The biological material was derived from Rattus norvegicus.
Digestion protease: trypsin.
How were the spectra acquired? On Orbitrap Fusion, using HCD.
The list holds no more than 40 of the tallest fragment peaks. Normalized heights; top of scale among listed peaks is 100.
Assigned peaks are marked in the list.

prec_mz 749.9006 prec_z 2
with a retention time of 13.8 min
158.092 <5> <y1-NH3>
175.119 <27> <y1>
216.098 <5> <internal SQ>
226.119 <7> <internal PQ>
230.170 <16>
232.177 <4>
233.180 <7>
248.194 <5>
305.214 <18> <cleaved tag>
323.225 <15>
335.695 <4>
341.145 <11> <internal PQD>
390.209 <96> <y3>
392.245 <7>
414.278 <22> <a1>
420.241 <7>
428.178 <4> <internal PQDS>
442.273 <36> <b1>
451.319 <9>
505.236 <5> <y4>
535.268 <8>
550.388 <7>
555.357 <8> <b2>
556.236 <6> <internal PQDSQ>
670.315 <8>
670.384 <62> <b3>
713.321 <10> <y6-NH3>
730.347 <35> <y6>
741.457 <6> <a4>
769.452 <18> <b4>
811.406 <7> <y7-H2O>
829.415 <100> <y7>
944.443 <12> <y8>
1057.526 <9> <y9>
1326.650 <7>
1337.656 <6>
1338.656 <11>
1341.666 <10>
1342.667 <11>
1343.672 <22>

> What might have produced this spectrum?
[TMTpro]-HLDVPQDSQR (0.99)

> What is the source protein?
Sorbin and SH3 domain-containing protein 2 (Sorbs2, O35413), residues 436 to 445.

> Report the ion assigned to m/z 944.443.
You are looking at y8 at m/z 944.443, which corresponds to the last 8 residues (DVPQDSQR), charge 1+.

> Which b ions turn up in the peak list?
b1, b2, b3 and b4.